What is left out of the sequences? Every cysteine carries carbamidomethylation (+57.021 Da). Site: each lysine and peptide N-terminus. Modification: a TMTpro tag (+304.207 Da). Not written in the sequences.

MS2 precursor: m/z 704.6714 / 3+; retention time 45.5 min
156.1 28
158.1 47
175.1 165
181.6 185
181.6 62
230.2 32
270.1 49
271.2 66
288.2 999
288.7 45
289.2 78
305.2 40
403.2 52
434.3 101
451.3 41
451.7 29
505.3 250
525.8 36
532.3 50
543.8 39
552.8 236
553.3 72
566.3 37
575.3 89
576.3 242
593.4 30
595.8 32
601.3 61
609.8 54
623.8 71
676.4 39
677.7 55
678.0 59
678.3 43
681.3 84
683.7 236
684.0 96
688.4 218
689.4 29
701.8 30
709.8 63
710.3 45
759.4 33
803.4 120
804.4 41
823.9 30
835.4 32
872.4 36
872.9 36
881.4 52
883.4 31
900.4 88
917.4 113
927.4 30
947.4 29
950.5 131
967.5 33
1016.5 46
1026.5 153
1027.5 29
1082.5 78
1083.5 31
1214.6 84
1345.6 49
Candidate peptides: {"GSGQGSSGGGGGGSRGSGGGGGGR via the M+1 peak": "50%"}
Measured neutral mass: 2110.992 Da (M+1 peak)
Fragment matches:
- 158.1: y1-NH3
- 175.1: y1
- 181.6: b1 2+
- 271.2: y3-H2O
- 403.2: y5
- 623.8: y17 2+
- 803.4: y21 2+
- 883.4: b20 2+

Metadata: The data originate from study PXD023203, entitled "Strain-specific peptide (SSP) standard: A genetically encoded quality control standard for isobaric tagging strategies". Taxonomy: Mus musculus. The sample: material: liver; mixed channels: liver from 8 mouse strains (129S1/SvImJ, A/J, C57BL/6J, CAST/EiJ, NOD/ShiLtJ, NZO/HlLtJ, PWK/PhJ, WSB/EiJ). Digestion protease: trypsin. Recorded with HCD fragmentation (instrument: Orbitrap Eclipse). Fragment tolerance: 0.5 m/z.